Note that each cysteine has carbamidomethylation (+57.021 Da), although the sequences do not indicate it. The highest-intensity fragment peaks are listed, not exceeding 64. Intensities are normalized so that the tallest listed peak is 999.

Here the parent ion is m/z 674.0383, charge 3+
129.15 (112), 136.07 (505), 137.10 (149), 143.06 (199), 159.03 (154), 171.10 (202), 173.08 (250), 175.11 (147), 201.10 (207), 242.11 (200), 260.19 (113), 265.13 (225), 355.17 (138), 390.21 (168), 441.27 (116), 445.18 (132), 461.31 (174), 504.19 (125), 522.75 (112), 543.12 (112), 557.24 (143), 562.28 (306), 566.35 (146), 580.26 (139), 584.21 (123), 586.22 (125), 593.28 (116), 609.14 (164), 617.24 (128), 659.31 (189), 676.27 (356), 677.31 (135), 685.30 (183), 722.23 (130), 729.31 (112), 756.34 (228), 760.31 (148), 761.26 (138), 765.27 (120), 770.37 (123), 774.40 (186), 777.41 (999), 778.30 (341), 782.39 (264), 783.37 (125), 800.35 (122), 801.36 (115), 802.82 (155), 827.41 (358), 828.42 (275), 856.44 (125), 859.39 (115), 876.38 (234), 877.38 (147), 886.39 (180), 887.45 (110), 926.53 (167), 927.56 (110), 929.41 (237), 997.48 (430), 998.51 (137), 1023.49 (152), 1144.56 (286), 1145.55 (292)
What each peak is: [(175.11, "y1 +R"), (390.21, "y3 +SQ"), (461.31, "y4 +A"), (562.28, "y5 +T"), (676.27, "y6 +N"), (777.41, "y7 +T"), (876.38, "y8 +V"), (1023.49, "y9 +F"), (171.10, "b2 +AV"), (242.11, "b3 +A"), (355.17, "b4 +I"), (685.30, "b7 +MKA"), (756.34, "b8 +A"), (827.41, "b9 +A"), (926.53, "b10 +V"), (997.48, "b11 +A"), (1144.56, "b12 +F"), (760.31, "y7-NH3"), (143.06, "a2"), (659.31, "y13-H2O++ or y6-NH3"), (859.39, "b18++ or y8-NH3"), (677.31, "y6 isotope"), (778.30, "y7 isotope"), (877.38, "y8 isotope"), (927.56, "b10 isotope"), (998.51, "b11 isotope")]
Interpretation: AVAIMKAAAVAFVTNTASQR - almost certain, 99%
PTMs: none; Precursor error: -0.2 ppm; Matched intensity: 50%; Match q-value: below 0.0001; Source protein: Phycobilisome protein (Tery_0984, Q117G0); Species: Trichodesmium erythraeum; Observed mass: 2019.093 Da

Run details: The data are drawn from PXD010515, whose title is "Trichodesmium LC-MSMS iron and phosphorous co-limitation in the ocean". The sample analysed here came from Trichodesmium erythraeum IMS101. Cleaved with trypsin. Analysis was carried out on Orbitrap Fusion. Fragment m/z values are accurate only to about 0.5.